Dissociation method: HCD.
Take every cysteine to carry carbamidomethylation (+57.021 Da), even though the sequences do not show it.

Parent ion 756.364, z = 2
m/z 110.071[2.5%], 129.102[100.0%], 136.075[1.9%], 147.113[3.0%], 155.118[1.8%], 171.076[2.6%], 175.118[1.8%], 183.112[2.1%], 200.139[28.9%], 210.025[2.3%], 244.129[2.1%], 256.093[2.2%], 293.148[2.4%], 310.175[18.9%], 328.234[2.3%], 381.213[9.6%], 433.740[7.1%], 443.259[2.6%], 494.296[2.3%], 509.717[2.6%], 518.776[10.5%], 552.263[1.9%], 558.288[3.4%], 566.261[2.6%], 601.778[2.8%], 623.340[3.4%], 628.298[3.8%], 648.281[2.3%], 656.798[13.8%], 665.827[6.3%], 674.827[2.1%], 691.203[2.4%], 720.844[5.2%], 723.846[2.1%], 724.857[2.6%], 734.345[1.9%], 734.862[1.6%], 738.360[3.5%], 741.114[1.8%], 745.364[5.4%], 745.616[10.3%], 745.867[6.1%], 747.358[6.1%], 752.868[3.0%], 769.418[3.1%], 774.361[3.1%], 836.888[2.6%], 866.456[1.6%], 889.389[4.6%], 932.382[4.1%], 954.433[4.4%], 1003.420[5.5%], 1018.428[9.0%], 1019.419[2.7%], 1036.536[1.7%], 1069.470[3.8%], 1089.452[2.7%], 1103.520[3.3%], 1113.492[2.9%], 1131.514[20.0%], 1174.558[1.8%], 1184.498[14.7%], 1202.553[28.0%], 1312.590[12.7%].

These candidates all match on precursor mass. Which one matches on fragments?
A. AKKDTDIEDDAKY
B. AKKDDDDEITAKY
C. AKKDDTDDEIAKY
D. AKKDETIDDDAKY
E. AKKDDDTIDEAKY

It is C, AKKDDTDDEIAKY.

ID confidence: 0.99
Assignments: {"immonium Y": 136.075, "b2-NH3": 183.112, "b2": 200.139, "internal KD": 244.129, "y2-NH3": 293.148, "y2": 310.175, "b3": 328.234, "y3": 381.213, "b4": 443.259, "y4": 494.296, "b9++": 509.717, "b5": 558.288, "b10++": 566.261, "b11++": 601.778, "y5": 623.340, "y11-NH3++": 648.281, "y11++": 656.798, "b12++": 665.827, "y12++": 720.844, "y6": 738.360, "prec-H2O++": 747.358, "b7": 774.361, "b8": 889.389, "y8": 954.433, "b9": 1018.428, "y9": 1069.470, "a10": 1103.520, "b10": 1131.514, "a11": 1174.558, "y10": 1184.498, "b11": 1202.553, "y11": 1312.590}